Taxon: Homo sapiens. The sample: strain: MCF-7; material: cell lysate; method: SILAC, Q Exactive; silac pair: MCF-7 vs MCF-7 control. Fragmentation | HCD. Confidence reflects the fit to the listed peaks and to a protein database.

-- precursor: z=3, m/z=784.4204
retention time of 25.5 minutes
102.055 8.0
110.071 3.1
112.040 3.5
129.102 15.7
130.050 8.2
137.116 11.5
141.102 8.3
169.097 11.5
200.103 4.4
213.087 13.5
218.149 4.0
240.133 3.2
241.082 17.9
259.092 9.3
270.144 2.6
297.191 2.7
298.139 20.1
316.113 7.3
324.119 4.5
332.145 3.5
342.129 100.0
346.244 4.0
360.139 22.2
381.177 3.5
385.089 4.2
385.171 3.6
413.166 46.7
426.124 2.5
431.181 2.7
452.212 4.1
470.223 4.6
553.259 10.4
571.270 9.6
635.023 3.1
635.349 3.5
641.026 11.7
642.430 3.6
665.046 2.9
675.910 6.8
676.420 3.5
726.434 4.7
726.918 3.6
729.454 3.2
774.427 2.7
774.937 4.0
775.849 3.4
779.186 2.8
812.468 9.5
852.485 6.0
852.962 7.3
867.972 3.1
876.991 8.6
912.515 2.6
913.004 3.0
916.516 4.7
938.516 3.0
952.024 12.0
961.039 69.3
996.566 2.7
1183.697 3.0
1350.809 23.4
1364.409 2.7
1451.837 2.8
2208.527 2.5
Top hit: [+42.0106]-SETAPAETATPAPVEKSPAKKKA
Confidence in the match: high, 99%
Could also be: none
Modifications: acetylation on the N-terminus; Molecular formula: C102H171N27O36; Precursor error: +0.6 ppm; Share of listed intensity explained: 72%; Backbone bonds with an ion: 13 of 22; Source protein: Histone H1.5 (H1-5, P16401); Protein positions: 2-24; Species: Homo sapiens; Residues whose order the peaks leave open: T8-A9, P11-K16, P18-K20, K22-A23
Peak labels:
102.055  a1
130.050  b1
141.102  AP-28 internal
169.097  AP internal
218.149  y2
240.133  APA internal
241.082  b2-18
259.092  b2
270.144  TAP internal
297.191  PAK internal
298.139  PAE internal
332.145  a3
342.129  b3-18
346.244  y3
360.139  b3
413.166  b4-18
431.181  b4
470.223  PAETA internal
571.270  PAETAT internal
642.430  y6
675.910  y13(2+)
726.434  y14(2+)
729.454  y7
812.468  y16(2+)
876.991  y17(2+)
912.515  y18(2+)
952.024  y19-18(2+)
961.039  y19(2+)
996.566  y20(2+)
1350.809  y13
1451.837  y14